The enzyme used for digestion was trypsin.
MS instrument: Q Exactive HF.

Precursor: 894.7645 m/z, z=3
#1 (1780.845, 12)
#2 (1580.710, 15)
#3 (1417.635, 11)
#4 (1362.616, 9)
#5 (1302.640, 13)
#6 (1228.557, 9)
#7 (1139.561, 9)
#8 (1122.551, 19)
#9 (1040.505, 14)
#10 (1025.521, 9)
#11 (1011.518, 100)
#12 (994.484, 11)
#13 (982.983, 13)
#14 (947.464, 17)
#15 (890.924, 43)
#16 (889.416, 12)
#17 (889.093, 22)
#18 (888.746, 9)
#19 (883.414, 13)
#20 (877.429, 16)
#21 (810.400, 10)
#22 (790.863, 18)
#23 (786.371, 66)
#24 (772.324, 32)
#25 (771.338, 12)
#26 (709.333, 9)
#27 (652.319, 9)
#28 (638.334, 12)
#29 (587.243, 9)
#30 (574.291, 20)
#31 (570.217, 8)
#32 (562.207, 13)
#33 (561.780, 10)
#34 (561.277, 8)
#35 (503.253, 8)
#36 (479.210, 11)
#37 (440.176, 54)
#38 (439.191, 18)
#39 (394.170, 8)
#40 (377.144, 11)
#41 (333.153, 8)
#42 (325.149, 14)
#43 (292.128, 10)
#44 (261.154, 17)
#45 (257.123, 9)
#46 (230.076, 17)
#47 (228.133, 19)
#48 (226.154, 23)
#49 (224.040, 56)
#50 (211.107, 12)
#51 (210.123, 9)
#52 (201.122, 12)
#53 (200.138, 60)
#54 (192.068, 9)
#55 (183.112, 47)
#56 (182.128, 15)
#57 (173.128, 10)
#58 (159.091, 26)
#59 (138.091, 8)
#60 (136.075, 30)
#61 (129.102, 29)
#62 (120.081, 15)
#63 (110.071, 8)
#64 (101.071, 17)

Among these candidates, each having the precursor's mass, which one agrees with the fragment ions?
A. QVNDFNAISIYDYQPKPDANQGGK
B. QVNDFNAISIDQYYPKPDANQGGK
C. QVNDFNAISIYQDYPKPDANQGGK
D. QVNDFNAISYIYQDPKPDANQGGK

A, sequence QVNDFNAISIYDYQPKPDANQGGK. Counting the matched b and y ions gives 15 for A, 12 for B, 13 for C and 11 for D.

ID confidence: 0.99
Ions assigned: 261.154 -> y3, 503.253 -> y5, 574.291 -> y6, 786.371 -> y8, 1011.518 -> y10, 1139.561 -> y11, 1302.640 -> y12, 709.333 -> y13++, 1580.710 -> y14, 790.863 -> y14++, 1780.845 -> y16, 890.924 -> y16++, 947.464 -> y17++, 982.983 -> y18++, 228.133 -> b2, 129.102 -> y1-H2O, 994.484 -> y10-NH3, 1122.551 -> y11-NH3, 561.277 -> y11-H2O++, 561.780 -> y11-NH3++, 210.123 -> b2-H2O, 211.107 -> b2-NH3, 325.149 -> b3-NH3, 439.191 -> b4-H2O, 440.176 -> b4-NH3, 587.243 -> b5-NH3, 771.338 -> b7-H2O, 772.324 -> b7-NH3, 1362.616 -> b12-H2O, 101.071 -> a1, 200.138 -> a2, 888.746 -> parent-H2O+++, 889.093 -> parent-NH3+++, 173.128 -> int. IS-CO, 183.112 -> int. IS-H2O, 201.122 -> int. IS, 226.154 -> int. PK, 230.076 -> int. ND, 292.128 -> int. YQ, 333.153 -> int. FNA, 377.144 -> int. NDF, 479.210 -> int. SIYD, 570.217 -> int. YDYQ, 120.081 -> F immonium, 136.075 -> Y immonium